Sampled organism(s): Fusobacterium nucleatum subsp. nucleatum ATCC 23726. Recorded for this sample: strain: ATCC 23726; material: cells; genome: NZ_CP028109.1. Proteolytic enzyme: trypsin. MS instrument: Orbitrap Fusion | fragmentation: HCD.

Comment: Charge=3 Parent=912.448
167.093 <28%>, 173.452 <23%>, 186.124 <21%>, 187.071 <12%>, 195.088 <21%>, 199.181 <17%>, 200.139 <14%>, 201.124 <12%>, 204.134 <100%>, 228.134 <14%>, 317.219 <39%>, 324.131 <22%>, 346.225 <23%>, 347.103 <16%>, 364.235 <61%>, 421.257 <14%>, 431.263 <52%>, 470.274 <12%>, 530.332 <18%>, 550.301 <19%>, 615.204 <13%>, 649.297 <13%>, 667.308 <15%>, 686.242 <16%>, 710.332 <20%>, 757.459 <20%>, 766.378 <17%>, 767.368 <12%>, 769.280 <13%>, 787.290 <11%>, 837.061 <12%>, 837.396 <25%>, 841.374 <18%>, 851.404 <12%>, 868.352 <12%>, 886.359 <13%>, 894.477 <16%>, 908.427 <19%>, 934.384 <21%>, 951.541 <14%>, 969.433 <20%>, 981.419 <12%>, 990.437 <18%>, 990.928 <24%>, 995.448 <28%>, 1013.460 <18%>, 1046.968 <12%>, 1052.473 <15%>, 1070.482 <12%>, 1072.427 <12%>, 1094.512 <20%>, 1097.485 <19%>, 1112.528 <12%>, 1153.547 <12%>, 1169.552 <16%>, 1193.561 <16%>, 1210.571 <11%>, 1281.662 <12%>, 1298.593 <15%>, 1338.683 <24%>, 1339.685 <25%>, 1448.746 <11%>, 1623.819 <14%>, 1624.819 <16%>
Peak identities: 204.13 y2 +GK | 317.22 y3 +I | 431.26 y4 +N | 530.33 y5 +V | 757.46 y7 +NL | 951.54 y8 +H(cam) | 1281.66 y11 +NSE | 1338.68 y12 +G | 1623.82 y15 +GEV | 837.06 y23^3 | 364.24 b3 +LIH | 421.26 b4 +G | 550.30 b5 +E | 710.33 b6 +C(cam) | 841.37 b7 +M | 1013.46 b9 +AT | 1112.53 b10 +V | 1169.55 b11 +G | 1298.59 b12 +E | 1046.97 b19^2 | 186.12 y2-H2O | 346.23 b3-H2O | 995.45 b9-H2O | 1094.51 b10-H2O | 199.18 a2 | 167.09 int. HG-CO | 187.07 int. GE | 195.09 int. HG | 200.14 int. NL-CO | 201.12 int. TV | 228.13 int. NL | 324.13 int. EH(cam) | 347.10 int. GEC(cam) | 837.40 y23^3 M+1 | 1339.69 y12 M+1 | 1624.82 y15 M+1
Putative peptide: LIHGEC(cam)MATVGEVGNSEH(cam)NLVNIGK (about even); LIHGEC(cam)MATVGEVGNSEH(cam)NLVNLGK (about even)
Observed mass: 2734.322 Da